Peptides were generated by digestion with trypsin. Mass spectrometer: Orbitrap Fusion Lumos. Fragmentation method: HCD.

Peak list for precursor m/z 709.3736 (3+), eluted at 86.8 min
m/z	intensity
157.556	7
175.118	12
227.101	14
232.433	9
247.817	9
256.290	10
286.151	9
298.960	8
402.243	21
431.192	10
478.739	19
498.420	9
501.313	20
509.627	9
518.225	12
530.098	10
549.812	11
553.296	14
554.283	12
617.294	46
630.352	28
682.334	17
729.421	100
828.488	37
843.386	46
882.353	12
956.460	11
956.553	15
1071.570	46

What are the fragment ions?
[(175.118, "y1"), (227.101, "int(PE)"), (286.151, "y2-NH3"), (402.243, "y3"), (501.313, "y4"), (553.296, "b6-CH4SO"), (554.283, "int(PELVD)"), (617.294, "b6"), (630.352, "y5"), (682.334, "int(PELVDQ)"), (729.421, "y6"), (828.488, "y7"), (843.386, "b8"), (956.553, "y8"), (1071.570, "y9")]

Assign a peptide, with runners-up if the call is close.
VM(ox)GQ(deam)ALPELVDQVVEVVQR (fairly high)

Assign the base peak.
The peak at m/z 729.421 is assigned to y6, which represents the last 6 residues (VEVVQR), charge 1+.

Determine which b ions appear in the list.
b6 and b8.

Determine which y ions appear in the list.
y1, y3, y4, y5, y6, y7, y8 and y9.